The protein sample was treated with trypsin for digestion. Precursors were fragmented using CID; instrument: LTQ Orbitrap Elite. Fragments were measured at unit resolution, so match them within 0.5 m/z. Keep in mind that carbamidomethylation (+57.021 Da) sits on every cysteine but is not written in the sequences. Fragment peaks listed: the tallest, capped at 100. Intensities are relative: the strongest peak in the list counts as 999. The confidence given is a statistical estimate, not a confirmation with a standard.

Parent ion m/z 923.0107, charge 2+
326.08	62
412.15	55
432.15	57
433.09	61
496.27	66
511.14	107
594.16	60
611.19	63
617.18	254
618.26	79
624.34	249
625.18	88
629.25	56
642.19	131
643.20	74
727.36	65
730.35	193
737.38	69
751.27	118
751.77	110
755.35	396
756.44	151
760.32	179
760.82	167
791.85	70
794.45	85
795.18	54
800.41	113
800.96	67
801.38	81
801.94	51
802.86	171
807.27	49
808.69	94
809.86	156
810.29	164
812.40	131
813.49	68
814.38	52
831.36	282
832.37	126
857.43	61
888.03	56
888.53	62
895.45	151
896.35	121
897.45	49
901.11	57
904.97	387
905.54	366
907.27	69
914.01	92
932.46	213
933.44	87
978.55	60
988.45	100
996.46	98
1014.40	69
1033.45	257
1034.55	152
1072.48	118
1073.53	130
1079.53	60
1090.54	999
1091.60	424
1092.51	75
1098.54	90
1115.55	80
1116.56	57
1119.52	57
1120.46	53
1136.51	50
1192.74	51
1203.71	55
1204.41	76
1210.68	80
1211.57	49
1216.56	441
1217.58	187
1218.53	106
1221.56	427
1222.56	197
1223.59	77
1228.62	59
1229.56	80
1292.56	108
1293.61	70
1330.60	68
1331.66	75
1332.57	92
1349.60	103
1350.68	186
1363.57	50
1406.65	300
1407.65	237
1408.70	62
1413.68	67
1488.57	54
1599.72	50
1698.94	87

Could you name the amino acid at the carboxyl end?
K, lysine.

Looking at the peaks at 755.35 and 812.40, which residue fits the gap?
They sit 57.05 apart, and that matches glycine (G) (residue mass 57.02).

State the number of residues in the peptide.
19 residues long.

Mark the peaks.
y4: 432.15
y6: 617.18
y7: 730.35
y8: 831.36
y9: 932.46
y10: 1033.45
y11: 1090.54
y12: 1221.56
y12^2+: 611.19
y13: 1292.56
y14: 1349.60
y15: 1406.65
y16^2+: 760.32
y17^2+: 809.86
b3: 326.08
b5: 496.27
b7: 624.34
b8: 755.35
b9: 812.40
b11: 1014.40
b12: 1115.55
b13: 1228.62
b15: 1413.68
b17: 1599.72
b18: 1698.94
y11-H2O: 1072.48
y11-NH3: 1073.53
y14-H2O: 1331.66
y14-NH3: 1332.57
b8-H2O: 737.38
b9-H2O: 794.45
b10-H2O: 895.45
b11-H2O: 996.46
b13-H2O: 1210.68
a8: 727.36
precursor-H2O^2+: 914.01
y6 isotope: 618.26
b7 isotope: 625.18
b8 isotope: 756.44
y8 isotope: 832.37
y9 isotope: 933.44
y10 isotope: 1034.55
y11 isotope: 1091.60
b12 isotope: 1116.56
b13-H2O isotope: 1211.57
y12 isotope: 1222.56
y13 isotope: 1293.61
y15 isotope: 1407.65

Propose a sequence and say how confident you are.
IIVLGGAMGTTTLNADAVK [high, 99%]

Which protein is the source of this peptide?
Large ribosomal subunit protein uL10 (rplJ, A0A154IQ58, Rhizobium leguminosarum), residues 103 to 121.

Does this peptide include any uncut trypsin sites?
Zero missed sites.

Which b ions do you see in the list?
b3, b5, b7, b8, b9, b11, b12, b13, b15, b17 and b18.

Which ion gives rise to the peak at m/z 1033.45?
m/z 1033.45 is assigned as y10, that is, the last 10 residues (TTTLNADAVK), charge 1+.